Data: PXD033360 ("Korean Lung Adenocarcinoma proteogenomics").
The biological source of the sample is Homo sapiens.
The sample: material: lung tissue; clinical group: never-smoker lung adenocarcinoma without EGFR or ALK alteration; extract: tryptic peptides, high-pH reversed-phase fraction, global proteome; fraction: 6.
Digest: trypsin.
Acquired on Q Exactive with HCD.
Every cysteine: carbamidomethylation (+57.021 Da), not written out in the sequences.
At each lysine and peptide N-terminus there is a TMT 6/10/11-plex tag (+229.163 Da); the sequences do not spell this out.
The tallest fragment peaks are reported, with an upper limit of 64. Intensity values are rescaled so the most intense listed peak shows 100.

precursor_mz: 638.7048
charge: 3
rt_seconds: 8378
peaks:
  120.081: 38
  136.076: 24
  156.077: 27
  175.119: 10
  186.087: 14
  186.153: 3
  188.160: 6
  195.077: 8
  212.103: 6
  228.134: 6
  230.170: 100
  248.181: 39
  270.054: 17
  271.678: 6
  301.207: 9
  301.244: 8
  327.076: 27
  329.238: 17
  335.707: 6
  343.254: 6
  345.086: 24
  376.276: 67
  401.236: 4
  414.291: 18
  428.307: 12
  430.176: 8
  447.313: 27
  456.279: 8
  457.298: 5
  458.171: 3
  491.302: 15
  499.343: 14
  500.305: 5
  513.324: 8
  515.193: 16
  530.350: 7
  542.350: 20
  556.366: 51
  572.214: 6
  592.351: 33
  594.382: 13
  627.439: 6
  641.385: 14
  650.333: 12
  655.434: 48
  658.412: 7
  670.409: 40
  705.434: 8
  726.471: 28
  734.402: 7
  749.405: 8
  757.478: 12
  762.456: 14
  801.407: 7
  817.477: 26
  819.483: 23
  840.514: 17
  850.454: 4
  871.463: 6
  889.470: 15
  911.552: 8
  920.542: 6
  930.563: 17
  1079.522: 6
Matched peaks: y1+ +K (376.276), y2+ +A (447.313), b1+ +A (301.207), b2+ +L (414.291), b3+ +Q (542.350), b4+ +Q (670.409), b5+ +F (817.477), b6+ +L (930.563), y3-CH4SO+ (530.350), y4-CH4SO+ (658.412), y5-CH4SO+ (757.478), y6-CH4SO+ (920.542), F immonium (120.081), Y immonium (136.076), tag ion (230.170)
Best match: ALQQFLYVQM(ox)AK (confident, 99%)
Modifications: oxidation on M10; Calculated mass: 1913.0850 Da; Precursor error: +3.9 ppm; Matched intensity: 39%; Bonds covered: 8 of 11; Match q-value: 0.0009; Species: Homo sapiens; Observed mass: 1913.093 Da; Residues whose order the peaks leave open: Y7-M10